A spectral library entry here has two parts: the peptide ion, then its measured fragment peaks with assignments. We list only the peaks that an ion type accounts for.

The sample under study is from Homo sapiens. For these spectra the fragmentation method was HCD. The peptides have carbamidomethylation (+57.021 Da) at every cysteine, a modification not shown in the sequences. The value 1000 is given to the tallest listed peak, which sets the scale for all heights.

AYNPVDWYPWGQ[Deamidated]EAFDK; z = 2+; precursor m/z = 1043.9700
[136.08,112] imm. Y; [147.11,27] y1; [159.09,27] imm. W; [169.13,118] int(PV-CO); [197.13,52] int(PV); [207.11,213] a2; [212.10,42] int(NP); [235.11,161] b2;
[262.14,59] y2; [278.11,75] int(YN); [284.14,32] int(PW); [302.11,41] int(DW); [311.17,66] int(NPV); [312.16,337] int(PVD); [349.15,138] b3; [426.20,110] int(NPVD);
[446.20,47] b4; [465.18,28] int(DWY); [480.25,84] y4; [498.24,107] int(PVDW); [528.25,51] b5-NH3; [599.25,46] int(PWGQ[Deamidated]E); [609.29,80] y5; [612.28,26] y10-H2O++;
[642.29,37] b6-H2O; [643.28,45] b6-NH3; [660.30,36] b6; [661.30,105] int(PVDWY); [670.29,64] int(PWGQ[Deamidated]EA); [738.33,34] y6; [795.35,150] y7; [829.36,37] b7-NH3;
[846.38,64] b7; [869.89,53] y14++; [870.39,62] y14++ isotope; [981.44,73] y8; [992.42,29] b8-NH3; [1009.45,43] b8; [1060.48,44] y9-H2O; [1078.49,1000] y9;
[1223.55,20] y10-H2O; [1241.55,293] y10; [1427.63,121] y11; [1542.66,145] y12; [1641.74,20] y13; [1738.78,56] y14
Conf.: confident, 99%

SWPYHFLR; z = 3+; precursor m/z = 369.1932
[110.07,247] imm. H; [120.08,150] imm. F; [136.08,86] imm. Y; [159.09,129] imm. W; [175.12,205] y1; [233.13,541] int(PY-CO); [233.17,27] int(FL-CO); [246.13,883] a2;
[256.11,15] b2-H2O; [257.14,45] int(HF-CO); [261.13,80] int(PY); [261.16,13] int(FL); [271.18,27] y2-NH3; [273.14,27] int(YH-CO); [274.12,199] b2; [278.16,44] y4-NH3++;
[285.14,91] int(HF); [286.67,627] y4++; [288.21,136] y2; [301.13,104] int(YH); [398.18,72] int(PYH); [416.73,452] y6++; [418.25,31] y3-NH3; [435.28,523] y3;
[448.20,42] int(YHF); [501.26,63] y7-NH3++; [545.25,15] int(PYHF); [555.31,65] y4-NH3; [572.34,1000] y4; [718.37,27] y5-NH3; [735.40,522] y5; [832.45,30] y6
Conf.: confident, 99%